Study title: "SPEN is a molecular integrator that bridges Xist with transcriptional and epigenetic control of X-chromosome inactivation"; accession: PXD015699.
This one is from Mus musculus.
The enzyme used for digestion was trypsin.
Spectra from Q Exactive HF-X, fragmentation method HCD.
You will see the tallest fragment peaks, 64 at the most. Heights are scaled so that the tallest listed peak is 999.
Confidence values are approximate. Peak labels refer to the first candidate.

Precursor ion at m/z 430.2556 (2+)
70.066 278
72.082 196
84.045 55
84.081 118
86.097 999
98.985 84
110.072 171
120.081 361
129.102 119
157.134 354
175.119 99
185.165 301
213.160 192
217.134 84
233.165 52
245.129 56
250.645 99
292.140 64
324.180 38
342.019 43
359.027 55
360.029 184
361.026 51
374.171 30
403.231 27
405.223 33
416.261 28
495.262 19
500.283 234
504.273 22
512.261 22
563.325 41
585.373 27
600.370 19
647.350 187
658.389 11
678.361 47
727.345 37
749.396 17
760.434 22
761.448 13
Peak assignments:
mz,ion
175.12,y1
403.23,y3
500.28,y4
250.65,y4^2+
647.35,y5
324.18,y5^2+
760.43,y6
213.16,b2
185.17,a2
217.13,int(FP-28)
245.13,int(FP)
70.07,immonium P
72.08,immonium V
84.05,immonium E-18
86.10,immonium L/I
120.08,immonium F
Call: VLFPVER
Estimated probability: 0.95
Calculated monoisotopic mass: 858.4963 Da
Mass error: +0.4 ppm
Bond coverage: 5 of 6
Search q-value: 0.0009
Precursor neutral mass: 858.497 Da
Order not fixed by the main ion series: V5-E6